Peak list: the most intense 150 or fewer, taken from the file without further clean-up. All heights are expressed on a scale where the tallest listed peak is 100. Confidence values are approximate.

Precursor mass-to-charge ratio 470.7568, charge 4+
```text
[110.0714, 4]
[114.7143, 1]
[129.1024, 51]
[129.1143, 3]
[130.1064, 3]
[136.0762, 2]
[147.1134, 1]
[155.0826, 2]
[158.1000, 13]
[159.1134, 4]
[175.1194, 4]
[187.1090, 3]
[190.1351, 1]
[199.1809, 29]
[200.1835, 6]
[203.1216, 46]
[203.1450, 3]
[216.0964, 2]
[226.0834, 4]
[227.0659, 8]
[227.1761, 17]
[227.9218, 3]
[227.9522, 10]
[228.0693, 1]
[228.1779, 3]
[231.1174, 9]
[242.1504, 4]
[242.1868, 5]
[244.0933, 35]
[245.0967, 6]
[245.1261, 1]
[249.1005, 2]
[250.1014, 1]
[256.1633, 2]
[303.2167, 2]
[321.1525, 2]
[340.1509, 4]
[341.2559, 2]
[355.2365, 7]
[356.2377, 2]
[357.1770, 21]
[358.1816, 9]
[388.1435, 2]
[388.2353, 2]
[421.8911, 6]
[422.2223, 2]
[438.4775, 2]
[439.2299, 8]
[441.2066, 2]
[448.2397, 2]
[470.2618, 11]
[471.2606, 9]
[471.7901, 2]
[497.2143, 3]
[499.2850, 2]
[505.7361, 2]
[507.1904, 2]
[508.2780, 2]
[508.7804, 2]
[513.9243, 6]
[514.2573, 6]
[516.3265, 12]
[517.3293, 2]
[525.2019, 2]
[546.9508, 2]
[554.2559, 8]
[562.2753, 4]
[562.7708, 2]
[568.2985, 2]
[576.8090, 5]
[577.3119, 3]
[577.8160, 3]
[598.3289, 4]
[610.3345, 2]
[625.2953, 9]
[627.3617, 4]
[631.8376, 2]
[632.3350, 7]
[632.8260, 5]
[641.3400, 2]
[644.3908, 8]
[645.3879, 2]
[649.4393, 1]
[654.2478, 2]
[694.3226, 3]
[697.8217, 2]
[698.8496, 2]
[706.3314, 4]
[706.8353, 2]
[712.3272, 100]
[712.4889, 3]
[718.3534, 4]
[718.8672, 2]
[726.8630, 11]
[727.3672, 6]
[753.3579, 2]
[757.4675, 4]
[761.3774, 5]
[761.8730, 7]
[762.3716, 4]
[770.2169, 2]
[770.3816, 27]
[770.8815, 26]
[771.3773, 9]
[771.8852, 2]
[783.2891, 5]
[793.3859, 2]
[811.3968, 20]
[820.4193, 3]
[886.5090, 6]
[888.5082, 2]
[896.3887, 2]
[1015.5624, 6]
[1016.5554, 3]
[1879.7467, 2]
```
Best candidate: LKVSGNQ(deam)HEELQNVRK (prob. 65%) / LKVSGN(deam)QHEELQNVRK (prob. 35%)
Too few site-determining ions to place the modification firmly.
Precursor neutral mass: 1878.998 Da
Peaks accounted for (top candidate): 147.1134 y1, 303.2167 y2, 516.3265 y4, 644.3908 y5, 757.4675 y6, 886.5090 y7, 1015.5624 y8, 508.2780 y8 2+, 576.8090 y9 2+, 641.3400 y10 2+, 726.8630 y12 2+, 770.3816 y13 2+, 513.9243 y13 3+, 546.9508 y14 3+, 242.1868 b2, 341.2559 b3, 562.2753 b10 2+, 129.1024 y1-H2O, 627.3617 y5-NH3, 499.2850 y8-H2O 2+, 568.2985 y9-NH3 2+, 632.3350 y10-H2O 2+, 632.8260 y10-NH3 2+, 718.3534 y12-NH3 2+, 761.3774 y13-H2O 2+, 761.8730 y13-NH3 2+, 811.3968 y14-NH3 2+, 110.0714 Imm-H, 129.1143 Imm-R, 130.1064 y1-H2O isotope, 508.7804 y8 2+ isotope, 514.2573 y13 3+ isotope, 517.3293 y4 isotope, 577.3119 y9 2+ isotope, 577.8160 y9 2+ 2nd isotope, 727.3672 y12 2+ isotope, 762.3716 y13-NH3 2+ isotope, 770.8815 y13 2+ isotope, 771.3773 y13 2+ 2nd isotope, 771.8852 y13 2+ 3rd isotope

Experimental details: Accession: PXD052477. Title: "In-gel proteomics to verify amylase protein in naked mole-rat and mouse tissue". Species listed for the study: Mus musculus and Heterocephalus glaber. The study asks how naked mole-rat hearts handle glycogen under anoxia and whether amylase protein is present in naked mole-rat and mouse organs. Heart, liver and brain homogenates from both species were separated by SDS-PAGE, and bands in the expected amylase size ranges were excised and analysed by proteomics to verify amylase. The sample: extract: in-gel tryptic digest. The protein sample was treated with trypsin for digestion. Instrument and fragmentation method: Orbitrap Exploris 480, HCD.